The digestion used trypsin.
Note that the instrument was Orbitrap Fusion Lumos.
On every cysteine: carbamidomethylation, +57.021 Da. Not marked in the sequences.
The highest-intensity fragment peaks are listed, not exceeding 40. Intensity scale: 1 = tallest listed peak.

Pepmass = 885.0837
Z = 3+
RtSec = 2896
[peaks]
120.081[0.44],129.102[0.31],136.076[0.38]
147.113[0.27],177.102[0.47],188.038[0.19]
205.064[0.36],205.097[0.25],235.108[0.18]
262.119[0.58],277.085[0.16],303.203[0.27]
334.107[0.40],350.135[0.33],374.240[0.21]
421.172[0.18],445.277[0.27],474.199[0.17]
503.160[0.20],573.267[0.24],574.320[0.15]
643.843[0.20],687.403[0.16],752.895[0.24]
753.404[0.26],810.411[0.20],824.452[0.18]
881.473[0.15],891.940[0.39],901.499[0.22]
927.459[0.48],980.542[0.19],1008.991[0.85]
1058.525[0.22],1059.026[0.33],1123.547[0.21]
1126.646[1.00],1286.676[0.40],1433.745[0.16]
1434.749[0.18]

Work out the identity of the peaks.
147.11 [y1+ +K]; 303.20 [y3+ +GV]; 374.24 [y4+ +A]; 445.28 [y5+ +A]; 574.32 [y6+ +E]; 687.40 [y7+ +I]; 901.50 [y9+ +DV]; 1126.65 [y11+ +PK]; 1286.68 [y12+ +C]; 643.84 [y12++]; 1433.75 [y13+ +F]; 752.90 [y14++ +A]; 810.41 [y15++ +D]; 891.94 [y16++ +Y]; 927.46 [y17++ +A]; 1008.99 [y18++ +Y]; 1058.53 [y19++ +V]; 205.10 [b2+ +GF]; 262.12 [b3+ +G]; 129.10 [y1-H2O+]; 474.20 [b5-CH4SO+]; 573.27 [b6-CH4SO+]; 177.10 [a2+]; 205.06 [GM[Oxidation] internal]; 235.11 [YA internal]; 277.09 [M[Oxidation]E internal]; 334.11 [GM[Oxidation]E internal]; 350.14 [AYD internal]; 421.17 [AYDA internal]; 120.08 [imm(F)]; 136.08 [imm(Y)]; 753.40 [y14++ isotope]; 1059.03 [y19++ isotope]; 1434.75 [y13+ isotope]

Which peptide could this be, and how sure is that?
GFGM[Oxidation]EVYAYDAFCPKDVIEAAGVK, probability 0.99

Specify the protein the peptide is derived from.
3-phosphoglycerate dehydrogenase (CLI71_10720, A0A0H5BLP7), residues 153 to 176 (other genes whose proteins hold it: 1).

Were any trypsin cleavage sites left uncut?
The missed-cleavage count is 1, with no cut after K15.